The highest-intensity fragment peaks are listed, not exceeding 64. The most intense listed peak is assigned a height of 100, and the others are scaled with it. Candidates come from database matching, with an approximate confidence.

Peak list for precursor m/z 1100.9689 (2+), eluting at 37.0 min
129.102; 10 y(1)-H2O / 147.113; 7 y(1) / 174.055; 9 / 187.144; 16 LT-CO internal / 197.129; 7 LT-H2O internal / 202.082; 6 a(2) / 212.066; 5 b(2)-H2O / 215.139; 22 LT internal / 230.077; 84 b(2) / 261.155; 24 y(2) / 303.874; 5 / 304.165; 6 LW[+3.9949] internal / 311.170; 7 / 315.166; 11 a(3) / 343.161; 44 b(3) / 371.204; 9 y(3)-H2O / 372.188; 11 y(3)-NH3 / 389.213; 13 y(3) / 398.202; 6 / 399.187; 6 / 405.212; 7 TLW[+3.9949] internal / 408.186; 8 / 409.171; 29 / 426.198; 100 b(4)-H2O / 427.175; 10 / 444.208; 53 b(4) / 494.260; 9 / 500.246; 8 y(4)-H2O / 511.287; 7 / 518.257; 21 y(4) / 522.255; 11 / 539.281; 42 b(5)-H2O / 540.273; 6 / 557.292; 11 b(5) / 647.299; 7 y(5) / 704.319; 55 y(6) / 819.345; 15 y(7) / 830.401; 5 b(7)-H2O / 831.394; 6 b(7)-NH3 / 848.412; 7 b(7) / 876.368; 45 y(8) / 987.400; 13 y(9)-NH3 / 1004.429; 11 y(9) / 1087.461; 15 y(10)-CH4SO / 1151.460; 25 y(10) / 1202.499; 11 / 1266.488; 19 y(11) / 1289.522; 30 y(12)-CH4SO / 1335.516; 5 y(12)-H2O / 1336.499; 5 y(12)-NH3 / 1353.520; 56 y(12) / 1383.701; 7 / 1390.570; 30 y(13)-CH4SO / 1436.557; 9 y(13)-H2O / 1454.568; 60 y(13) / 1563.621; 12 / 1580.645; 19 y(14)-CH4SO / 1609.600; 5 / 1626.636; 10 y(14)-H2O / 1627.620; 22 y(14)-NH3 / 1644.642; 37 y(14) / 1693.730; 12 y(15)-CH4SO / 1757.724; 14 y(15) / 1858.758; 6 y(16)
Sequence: DNLTLW[+3.9949]TSDM[+15.9949]QGDGEEQNK - good
Mods: oxidation to kynurenine on W6 and oxidation on M10
Precursor mass error: +0.3 ppm
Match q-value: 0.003
Protein's organism: Homo sapiens
Measured neutral mass: 2199.923 Da
Residues whose order the peaks leave open: D1-N2

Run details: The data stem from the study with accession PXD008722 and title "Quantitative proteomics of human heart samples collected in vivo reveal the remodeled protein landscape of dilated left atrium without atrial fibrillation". The sample derives from Homo sapiens. The proteins had been digested by trypsin. For these measurements the instrument was Q Exactive and fragmentation was done by HCD.